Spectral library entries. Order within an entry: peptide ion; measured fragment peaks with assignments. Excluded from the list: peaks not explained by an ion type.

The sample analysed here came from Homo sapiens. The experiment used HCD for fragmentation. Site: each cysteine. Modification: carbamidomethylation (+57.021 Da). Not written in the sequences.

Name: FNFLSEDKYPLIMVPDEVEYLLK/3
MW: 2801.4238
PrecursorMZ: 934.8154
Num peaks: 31
120.081 10 immonium F
129.103 6 y1-H2O
136.076 5 immonium Y
183.150 4 int PL-CO
211.145 7 int PL
213.088 5 int PD
245.132 4 int IM
262.119 20 b2
324.229 5 int PLI
342.130 8 int PDE
409.188 15 b3
441.199 7 int VPDE
522.273 4 b4
536.346 8 y4
553.294 29 y9++
570.242 7 int PDEVE
602.830 4 y10++
621.296 6 b10++
665.391 5 y5
677.839 9 b11++
725.873 4 b12-NH3++
733.305 10 int PDEVEY
764.457 4 y6
893.501 7 y7
1008.530 8 y8
1105.581 100 y9
1144.535 11 b9
1204.650 11 y10
1335.690 12 y11
1354.673 16 b11
1467.755 7 b12
Est. probability: 99%